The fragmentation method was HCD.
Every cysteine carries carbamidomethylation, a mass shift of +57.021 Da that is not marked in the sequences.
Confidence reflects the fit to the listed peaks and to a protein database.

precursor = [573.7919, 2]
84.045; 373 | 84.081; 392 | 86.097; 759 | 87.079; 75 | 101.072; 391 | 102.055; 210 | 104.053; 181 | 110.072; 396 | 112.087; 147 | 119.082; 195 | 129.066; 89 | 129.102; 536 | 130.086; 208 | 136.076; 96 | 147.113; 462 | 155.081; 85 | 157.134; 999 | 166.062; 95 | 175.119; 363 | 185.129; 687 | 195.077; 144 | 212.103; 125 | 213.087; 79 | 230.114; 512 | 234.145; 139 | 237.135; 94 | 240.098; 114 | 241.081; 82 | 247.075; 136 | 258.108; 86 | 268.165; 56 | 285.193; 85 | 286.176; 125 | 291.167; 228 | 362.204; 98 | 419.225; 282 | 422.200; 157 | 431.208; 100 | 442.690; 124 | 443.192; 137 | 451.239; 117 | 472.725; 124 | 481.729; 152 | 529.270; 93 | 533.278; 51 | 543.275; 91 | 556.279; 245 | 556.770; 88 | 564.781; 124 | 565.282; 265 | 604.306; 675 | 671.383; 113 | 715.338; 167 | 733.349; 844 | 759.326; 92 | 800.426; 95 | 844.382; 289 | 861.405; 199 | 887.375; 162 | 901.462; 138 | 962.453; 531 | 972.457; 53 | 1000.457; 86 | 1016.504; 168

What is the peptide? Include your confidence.
ALTQEGQGAGSK
Confidence: 99%

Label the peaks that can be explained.
m/z 84.045: immonium E-H2O
m/z 84.081: immonium K-NH3
m/z 86.097: immonium L/I
m/z 101.072: immonium Q
m/z 102.055: immonium E
m/z 129.066: internal GA
m/z 129.102: y1-H2O
m/z 130.086: y1-NH3
m/z 147.113: y1
m/z 157.134: a2
m/z 185.129: b2
m/z 212.103: internal TQ-H2O
m/z 230.114: internal TQ
m/z 234.145: y2
m/z 240.098: internal QE-H2O
m/z 258.108: internal QE
m/z 268.165: b3-H2O
m/z 286.176: b3
m/z 291.167: y3
m/z 362.204: y4
m/z 419.225: y5
m/z 422.200: y9-H2O 2+
m/z 431.208: y9 2+
m/z 443.192: internal QEGQ
m/z 472.725: y10-H2O 2+
m/z 481.729: y10 2+
m/z 529.270: y6-H2O
m/z 543.275: b5
m/z 564.781: parent-H2O 2+
m/z 565.282: parent-NH3 2+
m/z 604.306: y7
m/z 715.338: y8-H2O
m/z 733.349: y8
m/z 844.382: y9-NH3
m/z 861.405: y9
m/z 962.453: y10